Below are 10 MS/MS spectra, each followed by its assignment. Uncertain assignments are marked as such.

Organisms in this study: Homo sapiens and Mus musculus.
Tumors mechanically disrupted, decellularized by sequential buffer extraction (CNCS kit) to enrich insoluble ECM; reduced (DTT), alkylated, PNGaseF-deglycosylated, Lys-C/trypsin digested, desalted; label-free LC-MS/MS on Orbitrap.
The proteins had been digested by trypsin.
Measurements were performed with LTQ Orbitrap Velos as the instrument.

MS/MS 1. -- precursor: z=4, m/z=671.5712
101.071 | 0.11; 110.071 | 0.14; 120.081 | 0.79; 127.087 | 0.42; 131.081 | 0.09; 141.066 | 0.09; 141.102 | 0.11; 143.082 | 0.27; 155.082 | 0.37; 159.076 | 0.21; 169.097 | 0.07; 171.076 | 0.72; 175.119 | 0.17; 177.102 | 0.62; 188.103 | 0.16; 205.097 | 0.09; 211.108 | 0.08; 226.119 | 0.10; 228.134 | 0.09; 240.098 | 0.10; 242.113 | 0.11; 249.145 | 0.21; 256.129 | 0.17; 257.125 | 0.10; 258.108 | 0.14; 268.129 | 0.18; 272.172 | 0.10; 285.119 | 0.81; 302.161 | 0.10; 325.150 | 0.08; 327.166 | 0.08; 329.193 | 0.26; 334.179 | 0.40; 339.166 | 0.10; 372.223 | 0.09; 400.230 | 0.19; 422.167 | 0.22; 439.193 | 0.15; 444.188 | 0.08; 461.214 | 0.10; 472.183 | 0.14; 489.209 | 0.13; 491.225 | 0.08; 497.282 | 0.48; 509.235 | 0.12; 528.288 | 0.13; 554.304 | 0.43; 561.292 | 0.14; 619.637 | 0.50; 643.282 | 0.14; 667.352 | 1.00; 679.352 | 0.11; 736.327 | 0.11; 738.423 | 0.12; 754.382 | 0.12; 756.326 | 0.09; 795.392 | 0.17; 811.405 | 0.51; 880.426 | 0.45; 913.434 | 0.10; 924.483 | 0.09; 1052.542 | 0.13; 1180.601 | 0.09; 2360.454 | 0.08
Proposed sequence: GFP[+15.9949]GNPGPP[+15.9949]GSP[+15.9949]GAAGHQGAIGSP[+15.9949]GPAGPR
Confidence: 45%
Other contenders: GFP[+15.9949]GNP[+15.9949]GPPGSP[+15.9949]GAAGHQGAIGSP[+15.9949]GPAGPR 5%; GFP[+15.9949]GNP[+15.9949]GPP[+15.9949]GSPGAAGHQGAIGSP[+15.9949]GPAGPR 5%; GFP[+15.9949]GNPGP[+15.9949]PGSP[+15.9949]GAAGHQGAIGSP[+15.9949]GPAGPR 5%; something unlisted 40%
Fragment ions for the first candidate:
* 667.352 = y7
* 285.119 = int(P[+15.9949]GN)
* 120.081 = imm(F)
* 171.076 = int(P[+15.9949]G)
* 177.102 = a2
* 811.405 = y9
* 497.282 = y5
* 554.304 = y6
* 127.087 = int(PG-CO)
* 334.179 = y7++
* 155.082 = int(PG)
* 143.082 = int(AA)
* 329.193 = y3
* 249.145 = y5++
* 400.230 = y4
* 268.129 = int(GPP[+15.9949])
* 175.119 = y1
* 439.193 = int(P[+15.9949]GNPG)
* 258.108 = int(P[+15.9949]GS)
* 643.282 = b7
* 472.183 = b5-NH3
* 110.071 = imm(H)
* 489.209 = b5
* 1052.542 = y12
* 754.382 = y8
* 509.235 = int(PGPP[+15.9949]GS)
* 242.113 = int(P[+15.9949]GA)
* 141.102 = int(PA-CO)
* 101.071 = imm(Q)
* 461.214 = a5
* 257.125 = int(QGA)
* 226.119 = int(GPA)
* 272.172 = y2
* 339.166 = int(P[+15.9949]GPA)
* 240.098 = int(P[+15.9949]GS-H2O)
* 205.097 = b2
* 924.483 = y10
* 1180.601 = y13
* 211.108 = int(PP[+15.9949])
* 325.150 = int(GPP[+15.9949]G)
* 169.097 = int(PA)

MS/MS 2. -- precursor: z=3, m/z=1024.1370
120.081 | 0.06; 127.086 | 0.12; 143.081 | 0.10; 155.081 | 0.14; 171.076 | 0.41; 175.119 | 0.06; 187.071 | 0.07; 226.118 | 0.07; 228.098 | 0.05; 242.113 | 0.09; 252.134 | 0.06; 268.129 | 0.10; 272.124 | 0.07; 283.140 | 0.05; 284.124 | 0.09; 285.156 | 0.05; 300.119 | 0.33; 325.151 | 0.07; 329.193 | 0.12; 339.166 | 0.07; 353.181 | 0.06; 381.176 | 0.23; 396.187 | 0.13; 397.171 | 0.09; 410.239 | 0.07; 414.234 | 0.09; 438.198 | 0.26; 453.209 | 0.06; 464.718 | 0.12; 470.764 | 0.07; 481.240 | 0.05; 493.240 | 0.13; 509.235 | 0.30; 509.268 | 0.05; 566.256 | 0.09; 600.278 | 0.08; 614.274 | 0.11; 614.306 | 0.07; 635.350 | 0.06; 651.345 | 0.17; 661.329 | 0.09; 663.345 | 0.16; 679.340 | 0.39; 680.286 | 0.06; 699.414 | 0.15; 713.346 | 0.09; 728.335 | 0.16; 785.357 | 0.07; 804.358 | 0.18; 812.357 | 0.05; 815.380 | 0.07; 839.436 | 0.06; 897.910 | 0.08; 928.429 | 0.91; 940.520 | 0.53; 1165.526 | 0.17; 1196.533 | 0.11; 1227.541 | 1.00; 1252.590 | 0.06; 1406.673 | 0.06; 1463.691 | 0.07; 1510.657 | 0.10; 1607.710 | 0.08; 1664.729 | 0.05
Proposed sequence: GLP[+15.9949]GPP[+15.9949]GAP[+15.9949]GPQGFQGPPGEP[+15.9949]GEP[+15.9949]GGSGPMGPR
Confidence: 30%
Other contenders: something unlisted 70%
Fragment ions:
* 1227.541 = y13
* 928.429 = y10
* 679.340 = b8
* 300.119 = int(GEP[+15.9949])
* 509.235 = int(P[+15.9949]GPP[+15.9949]GA)
* 438.198 = int(P[+15.9949]GPP[+15.9949]G)
* 381.176 = int(P[+15.9949]GPP[+15.9949])
* 804.358 = y17++
* 651.345 = a8
* 396.187 = int(P[+15.9949]GPQ)
* 464.718 = y10++
* 329.193 = y3
* 1196.533 = y25++
* 614.274 = y13++
* 1510.657 = y16
* 268.129 = int(P[+15.9949]GP)
* 242.113 = int(P[+15.9949]GA)
* 284.124 = int(PGE)
* 397.171 = int(PGEP[+15.9949])
* 661.329 = b8-H2O
* 600.278 = int(P[+15.9949]GPQGF)
* 1607.710 = y17
* 614.306 = y6
* 325.151 = int(GPP[+15.9949]G)
* 815.380 = y9
* 339.166 = int(PP[+15.9949]GA)
* 1463.691 = b16
* 453.209 = int(P[+15.9949]GPQG)
* 120.081 = imm(F)
* 175.119 = y1
* 1406.673 = b15
* 252.134 = int(GPP)
* 1664.729 = y18
* 228.098 = int(P[+15.9949]GG)
* 283.140 = int(GPQ)

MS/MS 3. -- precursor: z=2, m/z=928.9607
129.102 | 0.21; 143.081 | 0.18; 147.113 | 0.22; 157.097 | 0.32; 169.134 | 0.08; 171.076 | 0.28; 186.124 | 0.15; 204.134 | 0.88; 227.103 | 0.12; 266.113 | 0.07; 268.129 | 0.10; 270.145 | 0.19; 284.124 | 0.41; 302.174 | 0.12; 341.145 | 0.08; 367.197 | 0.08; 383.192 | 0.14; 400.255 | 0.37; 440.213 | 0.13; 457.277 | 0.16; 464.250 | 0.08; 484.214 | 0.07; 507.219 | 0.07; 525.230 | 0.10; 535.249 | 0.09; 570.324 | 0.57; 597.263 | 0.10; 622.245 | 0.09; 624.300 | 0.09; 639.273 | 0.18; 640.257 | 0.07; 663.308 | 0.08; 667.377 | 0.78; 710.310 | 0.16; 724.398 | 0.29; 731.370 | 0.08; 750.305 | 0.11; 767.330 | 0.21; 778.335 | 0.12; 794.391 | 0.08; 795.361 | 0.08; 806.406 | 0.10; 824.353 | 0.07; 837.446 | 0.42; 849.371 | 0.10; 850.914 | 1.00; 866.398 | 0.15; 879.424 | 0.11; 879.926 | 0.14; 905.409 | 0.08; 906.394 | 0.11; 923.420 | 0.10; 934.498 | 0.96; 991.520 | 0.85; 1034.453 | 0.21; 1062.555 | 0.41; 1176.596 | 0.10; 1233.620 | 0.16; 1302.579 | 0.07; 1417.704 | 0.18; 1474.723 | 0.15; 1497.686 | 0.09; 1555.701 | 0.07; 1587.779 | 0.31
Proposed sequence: VGP[+15.9949]P[+15.9949]GPSGNAGPP[+15.9949]GPP[+15.9949]GPVGK
Confidence: 90%
Fragment ions:
* 850.914 = y19++
* 934.498 = y10
* 204.134 = y2
* 991.520 = y11
* 667.377 = y7
* 570.324 = y6
* 837.446 = y9
* 284.124 = int(GP[+15.9949]P[+15.9949])
* 1062.555 = y12
* 400.255 = y4
* 157.097 = b2
* 1587.779 = y18
* 724.398 = y8
* 171.076 = int(GP[+15.9949])
* 147.113 = y1
* 129.102 = a2
* 270.145 = b3
* 1417.704 = y16
* 143.081 = int(GP[+15.9949]-CO)
* 1233.620 = y14
* 457.277 = y5
* 866.398 = b10
* 186.124 = y2-H2O
* 1474.723 = y17
* 383.192 = b4
* 879.926 = y20++ isotope
* 440.213 = b5
* 227.103 = int(P[+15.9949]P[+15.9949])
* 778.335 = b9-NH3
* 879.424 = y20++
* 906.394 = b11-NH3
* 849.371 = b10-NH3
* 923.420 = b11
* 525.230 = int(P[+15.9949]P[+15.9949]GPSG)
* 268.129 = int(P[+15.9949]GP)
* 1176.596 = y13
* 535.249 = int(PP[+15.9949]GPP[+15.9949]G)
* 624.300 = b7
* 341.145 = int(GP[+15.9949]P[+15.9949]G)
* 663.308 = b8-H2O
* 464.250 = int(PP[+15.9949]GPV)
* 795.361 = b9
* 367.197 = int(P[+15.9949]GPV)
* 794.391 = y18++
* 905.409 = b11-H2O
* 484.214 = int(PSGNAG)

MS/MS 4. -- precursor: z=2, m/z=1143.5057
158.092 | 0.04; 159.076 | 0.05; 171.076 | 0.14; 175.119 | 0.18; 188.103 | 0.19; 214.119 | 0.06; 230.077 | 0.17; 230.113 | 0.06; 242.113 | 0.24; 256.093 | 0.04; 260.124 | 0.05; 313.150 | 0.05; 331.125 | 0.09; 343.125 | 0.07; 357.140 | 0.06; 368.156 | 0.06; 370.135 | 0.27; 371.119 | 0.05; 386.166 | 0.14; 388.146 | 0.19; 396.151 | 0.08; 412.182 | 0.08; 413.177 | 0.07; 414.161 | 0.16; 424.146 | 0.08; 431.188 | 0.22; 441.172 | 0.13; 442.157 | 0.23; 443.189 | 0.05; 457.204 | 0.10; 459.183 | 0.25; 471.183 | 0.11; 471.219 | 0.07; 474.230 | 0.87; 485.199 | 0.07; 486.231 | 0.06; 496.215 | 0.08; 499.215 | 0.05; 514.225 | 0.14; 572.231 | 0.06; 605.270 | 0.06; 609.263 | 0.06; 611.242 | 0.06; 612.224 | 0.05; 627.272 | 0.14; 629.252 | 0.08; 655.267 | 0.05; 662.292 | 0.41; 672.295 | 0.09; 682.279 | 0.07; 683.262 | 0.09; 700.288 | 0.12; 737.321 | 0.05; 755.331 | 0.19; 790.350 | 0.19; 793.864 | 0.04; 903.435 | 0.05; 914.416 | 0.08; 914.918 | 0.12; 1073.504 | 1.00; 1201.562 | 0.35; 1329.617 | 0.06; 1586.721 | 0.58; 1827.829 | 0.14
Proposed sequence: GSP[+15.9949]GP[+15.9949]SGTP[+15.9949]GDTGPP[+15.9949]GLQGMP[+15.9949]GER
Confidence: 30%
Other contenders: GSP[+15.9949]GPSGTP[+15.9949]GDTGP[+15.9949]P[+15.9949]GLQGMP[+15.9949]GER 5%; something unlisted 65%
Fragment ions for the first candidate:
* 1073.504 = y10
* 474.230 = y4
* 662.292 = y6
* 790.350 = y7
* 175.119 = y1
* 457.204 = y4-NH3
* 331.125 = int(GDTG)
* 230.113 = a3
* 605.270 = y5
* 572.231 = b7
* 655.267 = b8-H2O
* 903.435 = y8
* 158.092 = y1-NH3

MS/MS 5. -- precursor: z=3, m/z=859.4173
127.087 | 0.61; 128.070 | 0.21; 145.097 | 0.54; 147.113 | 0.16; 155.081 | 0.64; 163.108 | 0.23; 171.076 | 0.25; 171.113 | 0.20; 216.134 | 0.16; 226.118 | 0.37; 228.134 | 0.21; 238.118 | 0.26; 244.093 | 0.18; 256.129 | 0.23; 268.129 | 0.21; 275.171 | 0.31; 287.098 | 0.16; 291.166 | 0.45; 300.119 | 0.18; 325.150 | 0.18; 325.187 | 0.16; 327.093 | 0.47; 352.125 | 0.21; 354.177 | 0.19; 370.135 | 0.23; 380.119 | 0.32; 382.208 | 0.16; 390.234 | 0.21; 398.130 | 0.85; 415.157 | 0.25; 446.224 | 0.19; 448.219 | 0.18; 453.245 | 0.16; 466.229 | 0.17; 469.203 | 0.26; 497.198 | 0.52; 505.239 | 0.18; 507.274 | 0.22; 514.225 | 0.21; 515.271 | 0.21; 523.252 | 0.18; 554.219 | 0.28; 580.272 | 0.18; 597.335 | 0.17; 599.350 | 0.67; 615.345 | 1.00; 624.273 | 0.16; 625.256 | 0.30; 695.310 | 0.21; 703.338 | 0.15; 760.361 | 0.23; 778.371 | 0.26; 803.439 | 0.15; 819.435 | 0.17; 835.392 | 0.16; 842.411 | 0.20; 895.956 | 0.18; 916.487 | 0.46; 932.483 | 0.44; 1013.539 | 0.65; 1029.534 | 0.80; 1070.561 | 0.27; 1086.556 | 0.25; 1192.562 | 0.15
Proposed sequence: GNDGAVGAAGPP[+15.9949]GPTGPTGPP[+15.9949]GFP[+15.9949]GAVGAK
Confidence: 10%
Other contenders: GNDGAVGAAGP[+15.9949]P[+15.9949]GPTGPTGPPGFP[+15.9949]GAVGAK 5%; GNDGAVGAAGPP[+15.9949]GP[+15.9949]TGPTGPPGFP[+15.9949]GAVGAK 5%; GNDGAVGAAGPP[+15.9949]GPTGP[+15.9949]TGPPGFP[+15.9949]GAVGAK 5%; something unlisted 75%
Fragment ions for the first candidate:
* 615.345 = y7
* 398.130 = b5-NH3
* 1029.534 = y11
* 497.198 = b6-NH3
* 327.093 = b4-NH3
* 932.483 = y10
* 226.118 = int(AGP)
* 275.171 = y3
* 625.256 = b8-NH3
* 554.219 = b7-NH3
* 238.118 = int(GPT-H2O)
* 1086.556 = y12
* 415.157 = b5
* 256.129 = int(GPT)
* 228.134 = int(GAV)
* 515.271 = y11++
* 268.129 = int(GPP[+15.9949])
* 514.225 = b6
* 695.310 = b9-H2O
* 325.150 = int(GPP[+15.9949]G)
* 244.093 = int(DGA)
* 523.252 = int(PP[+15.9949]GPTG)
* 466.229 = int(PP[+15.9949]GPT)
* 819.435 = y9
* 287.098 = b3
* 624.273 = b8-H2O
* 147.113 = y1

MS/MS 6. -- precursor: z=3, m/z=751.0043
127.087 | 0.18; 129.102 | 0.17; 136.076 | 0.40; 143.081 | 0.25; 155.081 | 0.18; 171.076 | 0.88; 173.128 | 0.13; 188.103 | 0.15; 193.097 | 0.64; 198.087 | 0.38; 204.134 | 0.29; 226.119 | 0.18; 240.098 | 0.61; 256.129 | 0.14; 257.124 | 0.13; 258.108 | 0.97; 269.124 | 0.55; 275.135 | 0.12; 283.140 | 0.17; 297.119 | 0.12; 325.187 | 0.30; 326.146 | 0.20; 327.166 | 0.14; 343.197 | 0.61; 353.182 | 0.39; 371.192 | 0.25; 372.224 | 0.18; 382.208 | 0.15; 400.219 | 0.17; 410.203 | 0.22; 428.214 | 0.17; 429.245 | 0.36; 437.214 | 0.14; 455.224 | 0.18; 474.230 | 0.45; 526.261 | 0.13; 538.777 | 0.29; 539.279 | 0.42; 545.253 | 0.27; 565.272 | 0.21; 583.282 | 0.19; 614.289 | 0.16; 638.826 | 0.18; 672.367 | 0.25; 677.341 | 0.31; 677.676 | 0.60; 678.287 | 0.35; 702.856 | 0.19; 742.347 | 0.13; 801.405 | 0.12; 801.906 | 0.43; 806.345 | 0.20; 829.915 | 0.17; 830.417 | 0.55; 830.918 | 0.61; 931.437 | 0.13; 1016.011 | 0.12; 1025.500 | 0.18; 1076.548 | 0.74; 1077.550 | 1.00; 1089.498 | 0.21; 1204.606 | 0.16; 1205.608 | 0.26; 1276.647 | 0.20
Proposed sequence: GAAGP[+15.9949]DGPP[+15.9949]GAQGPP[+15.9949]GLQGM[+15.9949]P[+15.9949]GER
Confidence: 10%
Other contenders: GAAGPDGP[+15.9949]P[+15.9949]GAQGPP[+15.9949]GLQGM[+15.9949]P[+15.9949]GER 10%; GAAGPDGPP[+15.9949]GAQGP[+15.9949]P[+15.9949]GLQGM[+15.9949]P[+15.9949]GER 10%; something unlisted 70%
Fragment ions for the first candidate:
* 474.230 = y4
* 678.287 = y6
* 545.253 = y10++
* 1089.498 = y10
* 806.345 = y7
* 1025.500 = y10-CH4SO
* 614.289 = y6-CH4SO
* 742.347 = y7-CH4SO
* 257.124 = b4

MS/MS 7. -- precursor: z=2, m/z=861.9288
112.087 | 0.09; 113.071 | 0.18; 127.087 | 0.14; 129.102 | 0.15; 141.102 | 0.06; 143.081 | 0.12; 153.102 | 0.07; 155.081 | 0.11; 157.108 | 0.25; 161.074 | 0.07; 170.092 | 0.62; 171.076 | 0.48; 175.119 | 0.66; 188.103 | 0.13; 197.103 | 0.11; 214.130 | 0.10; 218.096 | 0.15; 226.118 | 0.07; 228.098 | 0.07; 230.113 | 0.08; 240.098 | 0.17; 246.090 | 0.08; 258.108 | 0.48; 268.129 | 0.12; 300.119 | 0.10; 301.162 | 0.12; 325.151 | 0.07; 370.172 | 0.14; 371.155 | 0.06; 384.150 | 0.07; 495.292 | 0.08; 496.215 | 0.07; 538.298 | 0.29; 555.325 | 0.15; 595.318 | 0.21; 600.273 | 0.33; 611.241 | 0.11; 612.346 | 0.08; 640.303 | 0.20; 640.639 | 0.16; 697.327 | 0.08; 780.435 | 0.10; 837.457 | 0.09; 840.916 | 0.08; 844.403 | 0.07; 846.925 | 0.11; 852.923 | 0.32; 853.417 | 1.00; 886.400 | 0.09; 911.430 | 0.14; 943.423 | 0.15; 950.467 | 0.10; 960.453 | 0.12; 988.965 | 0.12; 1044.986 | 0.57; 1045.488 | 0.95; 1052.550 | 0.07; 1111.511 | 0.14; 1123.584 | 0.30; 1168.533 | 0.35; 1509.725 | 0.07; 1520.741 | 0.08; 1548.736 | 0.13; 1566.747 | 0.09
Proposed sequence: RGSP[+15.9949]GEAGSAGPAGPP[+15.9949]GLR
Confidence: 70%
Other contenders: something unlisted 30%
Fragment ions:
* 853.417 = parent-NH3++
* 175.119 = y1
* 258.108 = int(GSP[+15.9949])
* 171.076 = int(P[+15.9949]G)
* 1168.533 = b14
* 600.273 = b6
* 852.923 = parent-H2O++
* 1123.584 = y13
* 538.298 = y5-NH3
* 157.108 = y1-H2O
* 595.318 = y6-NH3
* 240.098 = int(GSP[+15.9949]-H2O)
* 555.325 = y5
* 943.423 = b11
* 1111.511 = b13
* 127.087 = int(GP-CO)
* 1548.736 = b18
* 301.162 = b3
* 268.129 = int(GPP[+15.9949])
* 143.081 = int(P[+15.9949]G-CO)
* 155.081 = int(GP)
* 197.103 = b2-NH3
* 300.119 = int(P[+15.9949]GE)
* 214.130 = b2
* 780.435 = y8
* 1566.747 = y18
* 112.087 = imm(R-NH3)
* 886.400 = b10
* 837.457 = y9
* 612.346 = y6
* 1520.741 = a18
* 325.151 = int(GPP[+15.9949]G)
* 226.118 = int(AGP)
* 1509.725 = y17
* 1052.550 = y12
* 371.155 = int(P[+15.9949]GEA)

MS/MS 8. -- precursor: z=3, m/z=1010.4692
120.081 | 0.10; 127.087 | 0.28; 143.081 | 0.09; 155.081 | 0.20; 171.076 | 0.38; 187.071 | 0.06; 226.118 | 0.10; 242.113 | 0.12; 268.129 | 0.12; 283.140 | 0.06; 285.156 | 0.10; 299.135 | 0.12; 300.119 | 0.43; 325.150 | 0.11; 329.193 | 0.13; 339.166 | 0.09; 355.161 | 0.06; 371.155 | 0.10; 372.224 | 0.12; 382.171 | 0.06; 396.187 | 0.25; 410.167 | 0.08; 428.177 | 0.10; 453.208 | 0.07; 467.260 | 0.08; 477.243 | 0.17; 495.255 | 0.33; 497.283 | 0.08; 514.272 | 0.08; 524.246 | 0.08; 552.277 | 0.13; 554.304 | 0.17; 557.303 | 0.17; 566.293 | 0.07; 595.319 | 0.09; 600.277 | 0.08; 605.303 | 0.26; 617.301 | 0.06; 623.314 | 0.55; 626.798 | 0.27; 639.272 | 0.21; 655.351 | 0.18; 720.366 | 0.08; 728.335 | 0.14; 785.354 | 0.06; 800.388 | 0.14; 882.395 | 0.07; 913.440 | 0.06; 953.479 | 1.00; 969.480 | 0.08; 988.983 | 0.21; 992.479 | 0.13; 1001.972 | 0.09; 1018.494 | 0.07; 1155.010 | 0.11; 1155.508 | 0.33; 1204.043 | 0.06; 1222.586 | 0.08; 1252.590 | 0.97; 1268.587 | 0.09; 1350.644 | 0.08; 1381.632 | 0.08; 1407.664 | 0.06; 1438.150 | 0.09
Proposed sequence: GPP[+15.9949]GAVGAP[+15.9949]GPQGFQGP[+15.9949]AGEP[+15.9949]GEP[+15.9949]GQTGPAGPR
Confidence: 45%
Other contenders: GPP[+15.9949]GAVGAPGP[+15.9949]QGFQGP[+15.9949]AGEP[+15.9949]GEP[+15.9949]GQTGPAGPR 25%; something unlisted 30%
Fragment ions for the first candidate:
* 953.479 = y10
* 1252.590 = y13
* 623.314 = b8
* 300.119 = int(GEP[+15.9949])
* 171.076 = int(P[+15.9949]G)
* 495.255 = b6
* 127.087 = a2
* 626.798 = y13++
* 605.303 = b8-H2O
* 396.187 = b5
* 155.081 = b2
* 655.351 = y7
* 554.304 = y6
* 477.243 = y10++
* 329.193 = y3
* 552.277 = b7
* 268.129 = b3
* 242.113 = int(P[+15.9949]GA)
* 299.135 = int(QGP[+15.9949])
* 325.150 = b4
* 285.156 = int(GAVG)
* 226.118 = int(PQ)
* 428.177 = int(EP[+15.9949]GQ)
* 371.155 = int(P[+15.9949]AGE)
* 120.081 = imm(F)
* 339.166 = int(PP[+15.9949]GA)
* 595.319 = a8
* 143.081 = int(P[+15.9949]G-CO)
* 497.283 = y5
* 1222.586 = b14
* 467.260 = a6
* 1350.644 = b15
* 1381.632 = y14
* 600.277 = int(P[+15.9949]GPQGF)
* 1018.494 = b12
* 453.208 = int(P[+15.9949]GPQG)
* 1407.664 = b16
* 1204.043 = y25++
* 187.071 = int(GE)
* 283.140 = int(GPQ)

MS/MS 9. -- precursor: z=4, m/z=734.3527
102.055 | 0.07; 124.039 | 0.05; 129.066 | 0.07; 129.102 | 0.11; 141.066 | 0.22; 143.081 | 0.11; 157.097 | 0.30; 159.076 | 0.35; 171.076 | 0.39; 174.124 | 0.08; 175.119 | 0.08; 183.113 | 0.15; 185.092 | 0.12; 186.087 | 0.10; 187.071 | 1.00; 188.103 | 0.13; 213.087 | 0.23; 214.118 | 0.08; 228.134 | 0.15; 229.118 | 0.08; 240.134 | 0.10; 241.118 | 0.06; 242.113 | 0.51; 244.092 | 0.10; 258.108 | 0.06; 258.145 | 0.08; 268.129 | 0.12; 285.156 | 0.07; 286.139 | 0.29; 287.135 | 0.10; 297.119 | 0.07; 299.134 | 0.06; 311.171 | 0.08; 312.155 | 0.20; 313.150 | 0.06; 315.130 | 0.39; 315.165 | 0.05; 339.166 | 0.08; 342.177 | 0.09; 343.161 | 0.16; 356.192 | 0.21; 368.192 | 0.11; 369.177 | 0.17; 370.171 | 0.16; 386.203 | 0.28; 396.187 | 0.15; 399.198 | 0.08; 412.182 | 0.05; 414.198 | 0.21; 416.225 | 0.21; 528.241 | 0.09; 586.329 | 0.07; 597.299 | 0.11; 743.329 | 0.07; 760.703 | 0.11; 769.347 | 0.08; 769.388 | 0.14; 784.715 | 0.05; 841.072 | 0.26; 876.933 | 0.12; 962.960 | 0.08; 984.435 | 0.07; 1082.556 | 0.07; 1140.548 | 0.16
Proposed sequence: GEVGAP[+15.9949]GAP[+15.9949]GGKGDSGAP[+15.9949]GERGPP[+15.9949]GTAGIP[+15.9949]GAR
Confidence: 35%
Other contenders: something unlisted 65%
Fragment ions:
* 187.071 = b2
* 242.113 = int(GAP[+15.9949])
* 159.076 = a2
* 286.139 = b3
* 386.203 = a5
* 841.072 = y28+++
* 356.192 = int(P[+15.9949]GGK)
* 416.225 = y4
* 414.198 = b5
* 369.177 = int(PP[+15.9949]GT)
* 343.161 = b4
* 1140.548 = y25++
* 396.187 = b5-H2O
* 228.134 = int(VGA)
* 769.388 = y16++
* 876.933 = y19++
* 268.129 = b3-H2O
* 760.703 = y25+++
* 287.135 = int(GTAG)
* 528.241 = int(P[+15.9949]GGKGD)
* 399.198 = y4-NH3
* 175.119 = y1
* 258.145 = a3
* 962.960 = y21++
* 285.156 = y6-NH3++
* 586.329 = y6
* 102.055 = imm(E)
* 1082.556 = y12
* 313.150 = int(AP[+15.9949]GA)
* 299.134 = int(GAP[+15.9949]G)
* 412.182 = int(P[+15.9949]GAP[+15.9949]G)
* 315.165 = a4

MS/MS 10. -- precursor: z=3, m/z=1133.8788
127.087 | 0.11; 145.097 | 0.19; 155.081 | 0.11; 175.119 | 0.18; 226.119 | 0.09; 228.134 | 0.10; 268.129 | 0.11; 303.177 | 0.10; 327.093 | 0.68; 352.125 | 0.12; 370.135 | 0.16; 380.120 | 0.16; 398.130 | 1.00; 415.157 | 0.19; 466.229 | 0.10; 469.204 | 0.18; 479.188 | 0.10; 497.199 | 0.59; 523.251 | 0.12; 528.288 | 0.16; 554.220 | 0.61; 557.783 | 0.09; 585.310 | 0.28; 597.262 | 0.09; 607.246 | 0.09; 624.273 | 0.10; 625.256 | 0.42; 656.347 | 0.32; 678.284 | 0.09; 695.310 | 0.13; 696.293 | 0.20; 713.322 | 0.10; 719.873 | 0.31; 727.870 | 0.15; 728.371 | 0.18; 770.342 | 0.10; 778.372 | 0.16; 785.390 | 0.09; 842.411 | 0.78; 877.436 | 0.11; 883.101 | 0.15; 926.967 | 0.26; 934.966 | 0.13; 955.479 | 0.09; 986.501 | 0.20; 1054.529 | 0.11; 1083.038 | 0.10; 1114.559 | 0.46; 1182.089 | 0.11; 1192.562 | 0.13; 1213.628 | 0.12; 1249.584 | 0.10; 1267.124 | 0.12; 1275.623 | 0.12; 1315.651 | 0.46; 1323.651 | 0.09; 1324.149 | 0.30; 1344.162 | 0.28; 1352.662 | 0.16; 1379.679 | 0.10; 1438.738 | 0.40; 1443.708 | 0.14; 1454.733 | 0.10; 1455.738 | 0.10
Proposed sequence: no confident match